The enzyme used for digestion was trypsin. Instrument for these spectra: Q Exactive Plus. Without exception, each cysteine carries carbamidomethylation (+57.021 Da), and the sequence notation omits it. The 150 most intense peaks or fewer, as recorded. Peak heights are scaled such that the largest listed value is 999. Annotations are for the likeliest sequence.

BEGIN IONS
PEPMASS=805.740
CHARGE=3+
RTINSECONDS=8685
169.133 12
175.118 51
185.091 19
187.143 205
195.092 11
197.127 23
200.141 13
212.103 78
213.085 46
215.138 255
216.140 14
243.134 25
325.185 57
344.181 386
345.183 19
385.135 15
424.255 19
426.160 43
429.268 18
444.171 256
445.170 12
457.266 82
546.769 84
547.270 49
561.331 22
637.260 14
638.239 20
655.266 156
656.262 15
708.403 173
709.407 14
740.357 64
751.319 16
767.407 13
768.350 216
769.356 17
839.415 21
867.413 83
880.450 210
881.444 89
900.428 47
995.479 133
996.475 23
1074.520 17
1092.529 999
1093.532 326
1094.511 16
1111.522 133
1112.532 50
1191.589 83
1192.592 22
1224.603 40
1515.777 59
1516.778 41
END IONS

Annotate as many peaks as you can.
y1+ at 175.118, int DP-CO at 185.091, a2+ at 187.143, b2-H2O+ at 197.127, int PN at 212.103, int DP at 213.085, b2+ at 215.138, b2+ iso1 at 216.140, int LE at 243.134, int PNI at 325.185, b3+ at 344.181, b3+ iso1 at 345.183, int PDGD at 385.135, int PNIV at 424.255, a4+ at 429.268, int PGSSD at 444.171, int PGSSD iso1 at 445.170, b4+ at 457.266, y10++ at 546.769, y10++ iso1 at 547.270, y5+ at 561.331, y6+ at 708.403, y6+ iso1 at 709.407, y8+ at 880.450, b9+ at 900.428, y9+ at 995.479, y9+ iso1 at 996.475, y10-H2O+ at 1074.520, y10+ at 1092.529, y10+ iso1 at 1093.532, b11+ at 1111.522, b11+ iso1 at 1112.532, y11+ at 1191.589, y11+ iso1 at 1192.592, b12+ at 1224.603, y14+ at 1515.777, y14+ iso1 at 1516.778

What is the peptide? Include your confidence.
1) TLEIPGSSDPNIVPDGDFSSLVR, 99%

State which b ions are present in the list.
b2, b3, b4, b9, b11 and b12.

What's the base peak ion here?
The peak at m/z 1092.529 is y10+: the last 10 residues (PDGDFSSLVR), charge 1+.